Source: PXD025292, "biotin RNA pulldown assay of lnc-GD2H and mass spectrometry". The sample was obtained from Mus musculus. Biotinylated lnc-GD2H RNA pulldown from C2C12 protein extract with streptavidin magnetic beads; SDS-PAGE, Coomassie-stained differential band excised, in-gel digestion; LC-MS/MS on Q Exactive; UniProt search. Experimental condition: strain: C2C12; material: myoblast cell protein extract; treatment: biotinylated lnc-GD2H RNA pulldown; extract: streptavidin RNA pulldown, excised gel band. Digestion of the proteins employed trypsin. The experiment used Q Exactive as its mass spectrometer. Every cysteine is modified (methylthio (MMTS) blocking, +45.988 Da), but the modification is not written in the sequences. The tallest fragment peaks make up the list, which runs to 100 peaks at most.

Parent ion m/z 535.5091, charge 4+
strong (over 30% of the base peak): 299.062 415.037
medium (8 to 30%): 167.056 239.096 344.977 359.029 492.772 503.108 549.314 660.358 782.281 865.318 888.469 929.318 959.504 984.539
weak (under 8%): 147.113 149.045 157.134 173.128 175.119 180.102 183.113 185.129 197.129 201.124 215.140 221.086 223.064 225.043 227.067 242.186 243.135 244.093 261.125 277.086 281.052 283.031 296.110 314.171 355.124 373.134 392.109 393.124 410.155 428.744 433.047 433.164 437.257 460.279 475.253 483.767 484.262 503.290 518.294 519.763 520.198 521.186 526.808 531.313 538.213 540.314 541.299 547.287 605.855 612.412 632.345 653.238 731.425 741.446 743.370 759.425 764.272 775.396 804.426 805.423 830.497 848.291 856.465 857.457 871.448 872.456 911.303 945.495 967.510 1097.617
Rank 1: LKKLEEDQIIM[Oxidation]EDQNCK [0.99]
Modifications: oxidation on M11; Molecular formula: C88H151N23O32S3; Calculated mass: 2138.0058 Da; Mass error: +0.7 ppm; Intensity explained: 29%; Cleavages seen: 13 of 16; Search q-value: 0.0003; Source protein: Myosin-9 (Myh9, Q8VDD5); Protein's organism: Mus musculus; Observed mass: 2138.007 Da; Residues the ladder does not order: L1-K2, K3-E5
Peaks accounted for: {"147.113": "y1", "242.186": "b2", "296.110": "y2", "355.124": "internal EDQ-18", "373.134": "internal EDQ", "392.109": "internal QNC", "393.124": "y3-17", "410.155": "y3", "428.744": "b7^2", "483.767": "b8-18^2", "484.262": "b8-17^2", "492.772": "b8^2", "520.198": "y4-18", "521.186": "y4-17", "538.213": "y4", "540.314": "b9-18^2", "549.314": "b9^2", "605.855": "b10^2", "612.412": "b5", "653.238": "y5", "741.446": "b6", "764.272": "y6-18", "782.281": "y6", "865.318": "y7-64", "911.303": "y7-18", "929.318": "y7", "967.510": "b8-17", "984.539": "b8", "1097.617": "b9"}